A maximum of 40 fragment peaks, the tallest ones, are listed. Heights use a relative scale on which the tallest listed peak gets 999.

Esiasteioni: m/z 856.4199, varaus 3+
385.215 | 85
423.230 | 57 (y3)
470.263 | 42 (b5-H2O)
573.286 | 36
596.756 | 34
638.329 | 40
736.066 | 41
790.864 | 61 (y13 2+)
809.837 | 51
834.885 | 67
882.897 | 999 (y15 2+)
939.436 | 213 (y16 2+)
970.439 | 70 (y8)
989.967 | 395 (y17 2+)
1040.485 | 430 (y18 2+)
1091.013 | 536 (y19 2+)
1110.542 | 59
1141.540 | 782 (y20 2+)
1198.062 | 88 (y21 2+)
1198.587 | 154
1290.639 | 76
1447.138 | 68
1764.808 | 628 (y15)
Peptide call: ATITTTTLPSHDETKTESTEFEK
Conf.: 90%
PTMs: none
Elemental formula: C109H175N27O44
Calculated mass: 2566.2286 Da
Cleavages seen: 10 of 22

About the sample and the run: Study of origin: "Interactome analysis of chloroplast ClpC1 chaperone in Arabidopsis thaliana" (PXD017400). The material is from Arabidopsis thaliana. The proteins had been digested by trypsin. Instrument of acquisition: Q Exactive.